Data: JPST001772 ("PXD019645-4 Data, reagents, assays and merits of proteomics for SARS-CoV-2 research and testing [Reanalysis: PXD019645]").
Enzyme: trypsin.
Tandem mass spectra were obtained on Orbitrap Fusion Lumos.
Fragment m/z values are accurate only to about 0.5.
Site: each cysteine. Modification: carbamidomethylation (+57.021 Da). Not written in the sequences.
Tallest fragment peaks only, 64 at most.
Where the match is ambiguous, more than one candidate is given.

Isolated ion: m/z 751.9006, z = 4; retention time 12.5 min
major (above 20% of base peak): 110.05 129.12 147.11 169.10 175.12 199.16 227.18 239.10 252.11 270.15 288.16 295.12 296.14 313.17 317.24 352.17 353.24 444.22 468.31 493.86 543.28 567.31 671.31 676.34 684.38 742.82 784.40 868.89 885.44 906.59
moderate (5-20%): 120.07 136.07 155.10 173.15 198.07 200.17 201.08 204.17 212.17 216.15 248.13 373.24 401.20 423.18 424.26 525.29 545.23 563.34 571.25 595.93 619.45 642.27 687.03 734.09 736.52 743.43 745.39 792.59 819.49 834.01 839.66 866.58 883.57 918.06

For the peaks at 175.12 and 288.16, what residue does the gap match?
The difference is 113.04, which corresponds to leucine or isoleucine (L/I), residue mass 113.08.

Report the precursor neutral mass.
Take the m/z, subtract 1.00728, multiply what remains by 4, and you get 3003.573 Da.

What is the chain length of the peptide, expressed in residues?
Its length is 28 residues.

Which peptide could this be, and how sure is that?
SSLLSCVSHAKPAIADYAFTTLKPELGK, 0.99

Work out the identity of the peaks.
{"y1+": 147.11, "y2+": 204.17, "y3+": 317.24, "y5+": 543.28, "y6+": 671.31, "y7+": 784.40, "y8+": 885.44, "y9++": 493.86, "y10++": 567.31, "y12++": 684.38, "y15++": 834.01, "y17++": 918.06, "y25+++": 906.59, "b2+": 175.12, "b3+": 288.16, "b4+": 401.20, "b16++": 819.49, "y1-H2O+": 129.12, "y5-H2O+": 525.29, "b3-H2O+": 270.15, "a4+": 373.24, "immonium H": 110.05, "immonium F": 120.07, "immonium Y": 136.07}

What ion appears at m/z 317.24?
m/z 317.24 represents y3+, namely the last 3 residues (LGK), charge 1+.

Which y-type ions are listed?
y1, y2, y3, y5, y6, y7, y8, y9, y10, y12, y15, y17 and y25.

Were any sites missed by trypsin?
It has none.

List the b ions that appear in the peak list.
b2, b3, b4 and b16.